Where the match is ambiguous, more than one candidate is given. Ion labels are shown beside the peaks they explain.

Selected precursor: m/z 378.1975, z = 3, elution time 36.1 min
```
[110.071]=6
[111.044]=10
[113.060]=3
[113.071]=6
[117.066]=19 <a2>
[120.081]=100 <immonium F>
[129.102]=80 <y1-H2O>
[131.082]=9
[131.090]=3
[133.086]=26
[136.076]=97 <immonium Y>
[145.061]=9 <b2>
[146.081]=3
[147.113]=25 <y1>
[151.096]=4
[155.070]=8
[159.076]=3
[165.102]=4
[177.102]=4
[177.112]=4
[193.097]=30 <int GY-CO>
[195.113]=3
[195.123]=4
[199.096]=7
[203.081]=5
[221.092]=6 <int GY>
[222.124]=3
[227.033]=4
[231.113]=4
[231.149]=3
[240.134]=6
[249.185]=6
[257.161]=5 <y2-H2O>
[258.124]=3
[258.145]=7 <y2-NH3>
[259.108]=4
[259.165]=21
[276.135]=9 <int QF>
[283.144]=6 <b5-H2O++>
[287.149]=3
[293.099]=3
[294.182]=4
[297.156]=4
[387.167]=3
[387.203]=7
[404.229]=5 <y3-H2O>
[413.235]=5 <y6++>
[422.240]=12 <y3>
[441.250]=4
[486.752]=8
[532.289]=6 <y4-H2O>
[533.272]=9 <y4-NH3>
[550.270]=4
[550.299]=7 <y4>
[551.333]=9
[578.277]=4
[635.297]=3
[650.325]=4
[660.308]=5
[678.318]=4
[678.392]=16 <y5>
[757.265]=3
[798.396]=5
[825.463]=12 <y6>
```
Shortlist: {"SGYFKQFQK": "firm, 99%"}
PTMs: none | Formula: C54H77N13O14 | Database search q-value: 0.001 | Source protein: Protein PRRC2C (PRRC2C, Q9Y520) | Position in protein: 661-669 | Species: Homo sapiens | Precursor neutral mass: 1131.571 Da | Stretches of unproven order: S1-G2, F7-Q8

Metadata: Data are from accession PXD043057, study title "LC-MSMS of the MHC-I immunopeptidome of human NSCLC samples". organism=Homo sapiens. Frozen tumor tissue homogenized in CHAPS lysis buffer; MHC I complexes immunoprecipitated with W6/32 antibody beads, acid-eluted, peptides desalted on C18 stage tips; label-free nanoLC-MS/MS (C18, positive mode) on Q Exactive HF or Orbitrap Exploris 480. Enzyme field: none; sample not digested.